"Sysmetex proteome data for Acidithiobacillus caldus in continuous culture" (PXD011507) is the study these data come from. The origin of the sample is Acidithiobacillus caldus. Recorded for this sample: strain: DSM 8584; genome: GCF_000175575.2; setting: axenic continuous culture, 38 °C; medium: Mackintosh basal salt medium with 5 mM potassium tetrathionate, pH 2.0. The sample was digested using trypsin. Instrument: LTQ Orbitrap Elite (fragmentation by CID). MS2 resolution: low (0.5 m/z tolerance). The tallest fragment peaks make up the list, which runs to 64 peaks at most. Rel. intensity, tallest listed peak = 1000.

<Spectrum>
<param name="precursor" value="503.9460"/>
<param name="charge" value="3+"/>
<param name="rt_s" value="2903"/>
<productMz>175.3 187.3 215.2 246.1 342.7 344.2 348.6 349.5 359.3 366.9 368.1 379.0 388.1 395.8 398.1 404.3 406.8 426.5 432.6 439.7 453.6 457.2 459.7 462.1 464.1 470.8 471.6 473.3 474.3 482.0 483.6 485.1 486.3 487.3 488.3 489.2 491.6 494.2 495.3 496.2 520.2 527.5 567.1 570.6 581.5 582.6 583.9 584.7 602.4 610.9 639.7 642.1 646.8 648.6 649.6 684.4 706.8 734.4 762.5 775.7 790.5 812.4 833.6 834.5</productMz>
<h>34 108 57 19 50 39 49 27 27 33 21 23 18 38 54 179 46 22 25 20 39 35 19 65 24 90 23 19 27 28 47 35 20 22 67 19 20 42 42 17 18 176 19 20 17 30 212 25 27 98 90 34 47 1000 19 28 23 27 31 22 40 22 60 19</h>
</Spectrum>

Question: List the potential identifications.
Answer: TLELLQQPGFHAR
Est. probability: 0.99

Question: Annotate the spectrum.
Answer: y6 684.4; y6^2 342.7; y7 812.4; y7^2 406.8; y8^2 470.8; y9^2 527.5; y10^2 583.9; y11^2 648.6; b2 215.2; b3 344.2; b4 457.2; a2 187.3; y11-H2O^2 or y11-NH3^2 639.7

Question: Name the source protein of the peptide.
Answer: Glutamate-1-semialdehyde 2,1-aminomutase (hemL, A0A1E7YK46), residues 314 to 326.